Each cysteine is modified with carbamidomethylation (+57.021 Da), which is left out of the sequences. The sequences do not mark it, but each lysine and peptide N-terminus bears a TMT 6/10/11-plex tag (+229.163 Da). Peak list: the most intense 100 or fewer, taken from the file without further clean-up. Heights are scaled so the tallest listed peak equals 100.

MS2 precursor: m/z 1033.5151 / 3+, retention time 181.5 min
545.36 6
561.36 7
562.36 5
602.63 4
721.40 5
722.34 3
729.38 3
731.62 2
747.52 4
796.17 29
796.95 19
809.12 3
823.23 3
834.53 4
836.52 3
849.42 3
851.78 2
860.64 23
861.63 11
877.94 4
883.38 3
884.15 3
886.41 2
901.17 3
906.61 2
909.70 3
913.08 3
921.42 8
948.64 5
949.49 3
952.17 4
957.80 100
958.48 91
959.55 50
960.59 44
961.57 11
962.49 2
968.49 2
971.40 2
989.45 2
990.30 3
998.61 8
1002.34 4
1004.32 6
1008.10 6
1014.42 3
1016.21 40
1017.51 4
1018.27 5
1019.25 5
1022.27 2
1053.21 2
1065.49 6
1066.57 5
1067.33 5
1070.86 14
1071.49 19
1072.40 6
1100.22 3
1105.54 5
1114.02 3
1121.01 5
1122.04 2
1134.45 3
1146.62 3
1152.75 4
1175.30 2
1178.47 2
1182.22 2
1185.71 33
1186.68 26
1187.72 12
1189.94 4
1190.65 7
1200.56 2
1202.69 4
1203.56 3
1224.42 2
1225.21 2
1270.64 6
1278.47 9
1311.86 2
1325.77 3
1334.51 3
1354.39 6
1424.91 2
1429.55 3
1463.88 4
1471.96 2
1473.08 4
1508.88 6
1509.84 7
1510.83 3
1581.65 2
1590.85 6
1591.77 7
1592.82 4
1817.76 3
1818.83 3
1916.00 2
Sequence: VTDTTLVPEPPEPGSFHCALCPAAFR (0.90)
PTMs: only the fixed ones
Error: +1.0 ppm
Explained intensity: 33%
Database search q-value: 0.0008
Taxon: Homo sapiens
Order not fixed by the main ion series: V1-D3, T4-V7, P8-E9, P10-E12, P13-F16, C18-A19, P22-R26
What each peak is:
| m/z | ion |
|---|---|
| 957.80 | y17++ |
| 1185.71 | b9 |
| 796.17 | y14++ |
| 1186.68 | b9 iso1 |
| 860.64 | y15++ or b6 |
| 1070.86 | y19++ |
| 1591.77 | y14 iso1 |
| 561.36 | y5 |
| 1590.85 | y14 |
| 545.36 | b3 |
| 1065.49 | y9 |
| 1508.88 | b12 |
| 721.40 | y6 |
| 834.53 | y7 |
| 1202.69 | y10 |
| 1203.56 | y10 iso1 |
| 722.34 | y6 iso1 |

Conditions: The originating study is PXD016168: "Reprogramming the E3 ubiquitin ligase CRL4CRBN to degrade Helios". Sample source (organism): Homo sapiens. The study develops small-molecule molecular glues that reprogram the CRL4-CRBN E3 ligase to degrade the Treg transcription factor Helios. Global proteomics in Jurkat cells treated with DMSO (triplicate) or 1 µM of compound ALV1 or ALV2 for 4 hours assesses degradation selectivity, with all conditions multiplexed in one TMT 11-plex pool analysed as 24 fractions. Experimental condition: run type: fraction series; strain: Jurkat; material: cells; health: T-cell acute lymphoblastic leukemia cell line; time: 4 hours; tmt channels: vehicle (DMSO) x3, ALV1 1 µM, ALV2 1 µM; fraction: 13. Peptides were produced with trypsin as the protease. The fragmentation method was CID, and the measurements were made on Orbitrap Fusion Lumos. Low-resolution MS/MS; allow 0.5 m/z on fragment masses.